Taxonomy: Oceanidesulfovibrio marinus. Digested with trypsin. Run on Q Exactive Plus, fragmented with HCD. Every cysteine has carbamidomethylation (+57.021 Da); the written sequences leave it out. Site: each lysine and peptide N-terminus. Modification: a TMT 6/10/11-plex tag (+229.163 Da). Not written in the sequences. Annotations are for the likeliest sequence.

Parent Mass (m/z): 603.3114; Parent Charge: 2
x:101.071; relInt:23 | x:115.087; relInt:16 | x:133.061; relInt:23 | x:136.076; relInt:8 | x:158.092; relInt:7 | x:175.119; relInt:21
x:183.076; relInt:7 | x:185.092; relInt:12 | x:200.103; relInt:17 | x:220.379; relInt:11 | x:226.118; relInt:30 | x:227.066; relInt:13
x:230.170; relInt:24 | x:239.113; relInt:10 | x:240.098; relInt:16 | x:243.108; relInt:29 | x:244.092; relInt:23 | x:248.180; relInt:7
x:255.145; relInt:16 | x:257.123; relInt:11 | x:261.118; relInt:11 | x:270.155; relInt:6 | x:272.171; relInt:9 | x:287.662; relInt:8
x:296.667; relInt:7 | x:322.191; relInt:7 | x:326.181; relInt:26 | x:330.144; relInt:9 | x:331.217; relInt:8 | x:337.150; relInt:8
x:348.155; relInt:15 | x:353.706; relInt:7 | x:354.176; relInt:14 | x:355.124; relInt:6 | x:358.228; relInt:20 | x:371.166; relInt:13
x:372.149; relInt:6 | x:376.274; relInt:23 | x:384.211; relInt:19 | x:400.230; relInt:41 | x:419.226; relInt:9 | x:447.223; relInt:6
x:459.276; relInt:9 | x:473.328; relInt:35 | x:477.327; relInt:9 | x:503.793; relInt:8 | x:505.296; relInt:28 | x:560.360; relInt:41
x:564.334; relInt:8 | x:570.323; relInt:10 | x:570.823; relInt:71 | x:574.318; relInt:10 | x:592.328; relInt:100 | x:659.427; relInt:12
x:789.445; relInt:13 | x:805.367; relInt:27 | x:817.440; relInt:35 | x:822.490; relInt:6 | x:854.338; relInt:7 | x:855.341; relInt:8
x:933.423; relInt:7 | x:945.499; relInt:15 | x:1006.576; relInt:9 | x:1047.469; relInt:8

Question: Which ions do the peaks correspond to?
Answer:
592.328: b3
817.440: b5
243.108: y2-18
505.296: b2
230.170: tag ion
133.061: y1
101.071: Imm-Q
244.092: y2-17
358.228: b1
945.499: b6
354.176: int PQQ
789.445: a5
371.166: y3-18
261.118: y2
574.318: b3-18
564.334: a3
372.149: y3-17

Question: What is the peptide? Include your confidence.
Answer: QFSPQQQN, probability 0.99

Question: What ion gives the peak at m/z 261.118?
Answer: The ion y2 gives the peak at m/z 261.118; it corresponds to the last 2 residues (QN), charge 1+.

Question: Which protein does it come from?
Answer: ABC transporter substrate-binding protein (E8L03_00690, A0ABX6NAA4), residues 85 to 92.